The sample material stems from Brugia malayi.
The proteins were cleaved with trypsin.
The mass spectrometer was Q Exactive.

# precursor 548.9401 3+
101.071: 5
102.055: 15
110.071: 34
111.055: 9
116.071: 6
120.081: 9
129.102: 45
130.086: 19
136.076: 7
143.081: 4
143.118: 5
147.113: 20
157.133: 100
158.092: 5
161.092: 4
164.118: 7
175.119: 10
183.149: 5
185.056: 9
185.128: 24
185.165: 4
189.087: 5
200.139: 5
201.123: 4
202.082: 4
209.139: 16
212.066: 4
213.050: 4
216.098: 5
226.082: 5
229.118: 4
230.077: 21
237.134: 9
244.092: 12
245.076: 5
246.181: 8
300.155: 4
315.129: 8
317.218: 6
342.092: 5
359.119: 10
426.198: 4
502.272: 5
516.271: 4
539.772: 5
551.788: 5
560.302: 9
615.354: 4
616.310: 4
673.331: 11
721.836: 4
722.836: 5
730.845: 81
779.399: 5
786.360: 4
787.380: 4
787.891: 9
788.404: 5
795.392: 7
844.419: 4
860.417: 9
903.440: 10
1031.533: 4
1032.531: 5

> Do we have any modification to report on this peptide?
No, there is none to report.

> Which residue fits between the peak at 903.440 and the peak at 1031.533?
For a gap of 128.093, the match is lysine (K), with residue mass 128.095.

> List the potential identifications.
AIDNEAKDEVNEAVK (almost certain, 99%)

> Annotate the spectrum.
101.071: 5 [none]
102.055: 15 [E immonium]
110.071: 34 [none]
111.055: 9 [none]
116.071: 6 [none]
120.081: 9 [none]
129.102: 45 [y1-H2O]
130.086: 19 [y1-NH3]
136.076: 7 [none]
143.081: 4 [none]
143.118: 5 [none]
147.113: 20 [y1]
157.133: 100 [a2]
158.092: 5 [none]
161.092: 4 [none]
164.118: 7 [none]
175.119: 10 [none]
183.149: 5 [none]
185.056: 9 [none]
185.128: 24 [b2]
185.165: 4 [none]
189.087: 5 [none]
200.139: 5 [internal AK]
201.123: 4 [internal ID-CO]
202.082: 4 [internal DN-CO]
209.139: 16 [none]
212.066: 4 [none]
213.050: 4 [none]
216.098: 5 [internal NE-CO]
226.082: 5 [internal NE-H2O]
229.118: 4 [internal ID]
230.077: 21 [internal DN]
237.134: 9 [none]
244.092: 12 [internal NE]
245.076: 5 [internal DE]
246.181: 8 [y2]
300.155: 4 [b3]
315.129: 8 [internal NEA]
317.218: 6 [y3]
342.092: 5 [none]
359.119: 10 [internal DNE]
426.198: 4 [none]
502.272: 5 [none]
516.271: 4 [y9++]
539.772: 5 [none]
551.788: 5 [y10++]
560.302: 9 [y5]
615.354: 4 [none]
616.310: 4 [y11++]
673.331: 11 [y12++]
721.836: 4 [y13-H2O++]
722.836: 5 [none]
730.845: 81 [y13++]
779.399: 5 [none]
786.360: 4 [none]
787.380: 4 [y14++]
787.891: 9 [none]
788.404: 5 [none]
795.392: 7 [none]
844.419: 4 [none]
860.417: 9 [none]
903.440: 10 [y8]
1031.533: 4 [y9]
1032.531: 5 [y9 M+1]

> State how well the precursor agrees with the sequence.
-1.1 ppm, based on a calculated m/z of 548.9407.

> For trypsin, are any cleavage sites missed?
n = 1; after K7.

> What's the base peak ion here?
m/z 157.133 is a2: the first 2 residues (AI), charge 1+, minus CO.